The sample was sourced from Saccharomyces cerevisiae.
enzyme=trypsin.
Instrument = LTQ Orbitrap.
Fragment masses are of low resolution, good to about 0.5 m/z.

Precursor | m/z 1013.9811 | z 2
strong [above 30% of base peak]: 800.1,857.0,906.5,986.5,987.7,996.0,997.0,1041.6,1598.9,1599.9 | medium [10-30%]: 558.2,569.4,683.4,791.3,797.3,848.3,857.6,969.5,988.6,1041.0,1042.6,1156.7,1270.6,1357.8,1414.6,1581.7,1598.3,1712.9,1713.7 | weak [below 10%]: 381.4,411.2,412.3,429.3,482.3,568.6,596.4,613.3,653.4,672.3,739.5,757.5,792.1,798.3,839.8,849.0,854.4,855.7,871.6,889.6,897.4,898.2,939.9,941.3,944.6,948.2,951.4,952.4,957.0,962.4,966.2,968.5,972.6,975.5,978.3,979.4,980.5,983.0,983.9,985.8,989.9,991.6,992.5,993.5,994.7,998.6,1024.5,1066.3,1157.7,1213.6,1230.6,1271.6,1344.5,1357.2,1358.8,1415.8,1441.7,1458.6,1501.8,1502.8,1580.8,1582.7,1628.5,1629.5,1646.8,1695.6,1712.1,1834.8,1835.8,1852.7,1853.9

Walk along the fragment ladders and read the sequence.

For the precursor at m/z 1013.9811 in charge state 2+, the neutral mass is 2025.948 Da.

y series, C-terminal end first, starting from the mass of water plus a proton (19.018):
y ion 381.4: +362.4 = an unassigned stretch
y ion 482.3: +100.9 = T
y ion 569.4: +87.1 = S
y ion 683.4: +114.0 = N
y ion 797.3: +113.9 = N
y ion 944.6: +147.3 = F
y ion 1041.6: +97.0 = P
y ion 1156.7: +115.1 = D
y ion 1270.6: +113.9 = N
y ion 1357.8: +87.2 = S
y ion 1414.6: +56.8 = G
y ion 1501.8: +87.2 = S
y ion 1598.9: +97.1 = P
y ion 1712.9: +114.0 = N
From the last y ion to the whole peptide (MH+): 314.1 = a gap, perhaps K/Q + W

b series, read from the N-terminus, starting from a proton (1.007):
b ion 429.3: +428.3 = an unassigned stretch
b ion 613.3: +184.0 = a gap, perhaps A + L/I, or P + S
b ion 757.5: +144.2 = a gap, perhaps G + S
b ion 871.6: +114.1 = N
b ion 986.5: +114.9 = D
b ion 1230.6: +244.1 = a gap, perhaps D + E, or F + P, or L/I + M, or M(+15.99) + P
b ion 1344.5: +113.9 = N
b ion 1458.6: +114.1 = N
b ion 1646.8: +188.2 = a gap, perhaps G + M, or S + T
Beyond the last b ion, up to the whole peptide (MH+, less water): 362.1 = an unassigned stretch

Result: [314.1]NPSGSNDPFNNST[362.4], incomplete where a mass is shown.

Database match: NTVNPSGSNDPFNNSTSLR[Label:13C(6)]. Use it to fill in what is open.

NTV weighs 314.159, for the gap of 314.1.
SLR[Label:13C(6)] weighs 362.237, for the gap of 362.4.
Peptide mass: 2025.945 Da (calculated).

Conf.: high
Fragment assignments: y3 at 381.4, b4-H2O at 411.2, b4 at 429.3, y4 at 482.3, y5 at 569.4, b6-NH3 at 596.4, b6 at 613.3, b7-NH3 at 653.4, y6 at 683.4, b8-H2O at 739.5, b8 at 757.5, y7 at 797.3, y7 13C at 798.3, y15^2 at 800.1, b9-NH3 at 854.4, y16^2 at 857.0, b9 at 871.6, y17^2 at 906.5, y8 at 944.6, y18^2 at 957.0, b10-H2O at 968.5, b10-NH3 at 969.5, b10 at 986.5, b10 13C at 987.7, y9-NH3 at 1024.5, y9 at 1041.6, y9 13C at 1042.6, y10 at 1156.7, y10 13C at 1157.7, b12-NH3 at 1213.6, b12 at 1230.6, y11 at 1270.6, y11 13C at 1271.6, b13 at 1344.5, y12 at 1357.8, y12 13C at 1358.8, y13 at 1414.6, b14-NH3 at 1441.7, b14 at 1458.6, y14 at 1501.8, y14 13C at 1502.8, y15-H2O at 1580.8, y15-NH3 at 1581.7, y15-NH3 13C at 1582.7, y15 at 1598.9, y15 13C at 1599.9, b16 at 1646.8, y16 at 1712.9, y16 13C at 1713.7